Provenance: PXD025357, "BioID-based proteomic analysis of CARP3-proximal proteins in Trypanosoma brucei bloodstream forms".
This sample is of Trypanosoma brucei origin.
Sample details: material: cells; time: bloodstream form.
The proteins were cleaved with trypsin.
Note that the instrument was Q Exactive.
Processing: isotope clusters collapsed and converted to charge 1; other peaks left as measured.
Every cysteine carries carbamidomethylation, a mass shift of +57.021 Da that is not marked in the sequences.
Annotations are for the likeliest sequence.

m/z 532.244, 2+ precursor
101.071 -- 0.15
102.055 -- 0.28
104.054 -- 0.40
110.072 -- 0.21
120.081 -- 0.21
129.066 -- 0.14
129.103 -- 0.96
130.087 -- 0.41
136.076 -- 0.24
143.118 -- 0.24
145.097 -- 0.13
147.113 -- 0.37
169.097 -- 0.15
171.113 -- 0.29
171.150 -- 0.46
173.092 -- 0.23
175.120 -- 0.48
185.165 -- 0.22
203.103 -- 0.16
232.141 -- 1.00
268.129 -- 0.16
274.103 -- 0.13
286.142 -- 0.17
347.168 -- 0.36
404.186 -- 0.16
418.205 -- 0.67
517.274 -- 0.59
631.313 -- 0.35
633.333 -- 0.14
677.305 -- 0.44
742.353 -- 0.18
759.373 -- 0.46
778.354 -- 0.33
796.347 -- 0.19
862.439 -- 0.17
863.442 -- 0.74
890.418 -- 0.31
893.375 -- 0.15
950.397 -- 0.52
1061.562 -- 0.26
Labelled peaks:
y1 +R: 175.120
y2 +G: 232.141
y3 +N[Deamidated]: 347.168
y4 +A: 418.205
y5 +V: 517.274
y6 +C: 677.305
y7 +T: 778.354
y8 +D: 893.375
y9 +G: 950.397
b2 +LG: 171.113
b3 +D: 286.142
b3-H2O: 268.129
a2: 143.118
internal GDT: 274.103
Candidates:
  LGDTCVAN[Deamidated]GR 99%
Modified residues: deamidation on N8
Matched intensity: 42%
Protein: Coatomer subunit beta' (36E18.25, Q586P1)
Protein's organism: Trypanosoma brucei